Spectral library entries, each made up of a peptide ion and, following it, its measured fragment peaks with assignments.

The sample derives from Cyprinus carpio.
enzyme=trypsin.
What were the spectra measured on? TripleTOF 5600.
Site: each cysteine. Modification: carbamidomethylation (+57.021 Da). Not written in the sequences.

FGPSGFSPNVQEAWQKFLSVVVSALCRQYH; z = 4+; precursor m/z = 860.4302
102.056	157	?
120.079	541	Imm-F
129.105	209	?
130.070	163	?
156.075	326	y1
157.102	209	?
200.140	163	?
211.126	209	?
224.101	157	y3^2
242.113	255	int GPS
274.103	157	?
311.172	157	int PNV
315.209	163	?
330.179	157	?
357.188	157	?
369.142	215	?
380.185	215	?
385.216	209	?
413.188	268	?
429.189	215	y3-H2O
447.194	209	y3
485.218	160	?
529.336	157	?
565.276	157	?
575.350	215	?
587.313	163	?
639.304	209	int PNVQEA
647.328	209	?
655.289	209	?
687.283	218	?
687.334	163	?
745.371	163	?
763.340	157	y5
764.357	163	?
809.421	314	?
815.425	157	?
825.462	262	?
876.411	372	y6
920.471	262	y23^3
943.522	173	?
947.463	378	y7
949.470	209	y24^3
988.422	209	?
1034.477	999	y8
1046.535	262	y27^3
1061.061	262	y17^2
1096.588	163	y18^2
1133.574	762	y9
1134.545	160	?
1161.092	157	y19^2
1209.615	248	?
1225.138	209	y20^2
1228.560	163	?
1231.592	221	?
1232.617	919	y10
1274.688	209	?
1376.691	163	?
1380.248	163	?
1418.708	373	y12
1509.792	111	?
1531.815	157	y13
1556.860	111	?
1558.741	157	?
1678.872	209	y14
Reliability: very strong

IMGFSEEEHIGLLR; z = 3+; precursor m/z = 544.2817
120.084	564	Imm-F
129.101	488	?
130.083	214	?
136.072	206	?
169.135	351	?
175.116	423	y1
199.110	214	?
217.098	206	?
217.135	999	a2
227.103	206	?
240.133	282	?
245.136	343	b2
292.131	351	int GFS
312.158	275	?
313.185	282	?
315.199	206	?
380.202	257	?
423.238	206	?
456.218	275	?
458.307	550	y4
472.233	206	?
483.759	214	?
509.247	275	?
521.250	206	?
531.258	214	?
571.386	972	y5
584.230	275	?
591.817	427	y10^2
679.340	206	?
680.397	275	?
693.847	709	y12^2
694.368	206	?
708.442	347	y6
712.454	343	?
759.384	275	y13^2
803.405	206	?
814.414	214	?
837.502	488	y7
929.395	137	?
939.440	137	?
939.587	137	?
965.543	137	?
966.534	564	y8
976.524	137	?
999.486	137	?
1010.510	137	?
1026.646	157	?
1060.446	206	b9
1060.554	137	?
1095.575	488	y9
1182.592	440	y10
1225.769	137	?
1237.745	137	?
1399.665	206	?
1575.856	69	?
1730.865	73	?
Reliability: very strong

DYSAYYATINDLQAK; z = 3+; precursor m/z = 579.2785
110.076	182	?
120.079	122	?
121.083	122	?
129.105	371	y1-H2O
131.129	122	?
136.074	621	Imm-Y
147.114	122	y1
183.145	182	?
201.123	250	y2-NH3
251.108	756	a2
279.096	182	b2
314.166	189	?
327.140	125	?
343.165	500	int IND
348.122	189	b3-H2O
366.134	250	b3
402.295	182	?
426.171	128	?
450.191	128	?
457.206	186	?
459.283	250	?
501.298	182	?
537.205	182	?
572.238	189	?
574.315	324	y5
603.306	182	?
612.305	182	?
633.365	182	?
654.328	128	?
660.799	189	?
662.351	250	?
688.369	999	y6
696.337	182	?
704.370	128	?
724.357	128	?
750.373	182	?
754.287	182	?
776.394	128	?
801.456	243	y7
811.462	189	?
902.483	439	y8
913.471	128	?
927.514	122	?
946.575	122	?
955.515	243	y9-H2O
973.530	426	y9
987.501	141	?
1066.505	122	?
1118.584	364	y10-H2O
1120.625	128	?
1135.536	61	?
1135.588	61	?
1136.608	122	y10
1434.652	61	?
1551.822	61	?
1565.724	61	?
1591.907	61	?
1608.605	61	?
1656.883	65	?
1777.958	125	?
Reliability: very strong